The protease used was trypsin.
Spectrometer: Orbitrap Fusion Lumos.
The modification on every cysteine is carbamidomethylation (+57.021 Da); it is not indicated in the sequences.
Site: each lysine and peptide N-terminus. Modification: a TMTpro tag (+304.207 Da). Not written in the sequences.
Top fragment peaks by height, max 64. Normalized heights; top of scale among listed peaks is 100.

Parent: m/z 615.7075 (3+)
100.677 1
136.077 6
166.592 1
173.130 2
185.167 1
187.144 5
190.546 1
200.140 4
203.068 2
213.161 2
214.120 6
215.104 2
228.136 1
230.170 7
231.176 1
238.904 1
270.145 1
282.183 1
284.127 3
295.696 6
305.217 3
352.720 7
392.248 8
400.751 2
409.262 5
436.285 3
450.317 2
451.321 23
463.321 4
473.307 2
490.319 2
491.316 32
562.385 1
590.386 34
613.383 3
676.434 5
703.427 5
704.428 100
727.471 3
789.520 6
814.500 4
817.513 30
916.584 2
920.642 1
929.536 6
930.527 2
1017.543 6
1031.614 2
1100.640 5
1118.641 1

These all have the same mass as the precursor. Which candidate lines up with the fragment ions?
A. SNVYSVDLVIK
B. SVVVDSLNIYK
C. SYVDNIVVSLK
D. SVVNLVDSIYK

D (SVVNLVDSIYK).

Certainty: 99%
Peak identities: y1 451.321, y3 727.471, y4 814.500, y5 929.536, b1 392.248, b2 491.316, b3 590.386, b4 704.428, b5 817.513, b6 916.584, b7 1031.614, b8 1118.641, b2-H2O 473.307, b8-H2O 1100.640, a2 463.321, a3 562.385, a4 676.434, a5 789.520, int(LV-CO) 185.167, int(NL-CO) 200.140, int(DS) 203.068, int(LV) 213.161, int(VN) 214.120, int(VD) 215.104, int(NL) 228.136, Imm-Y 136.077, intact tag 305.217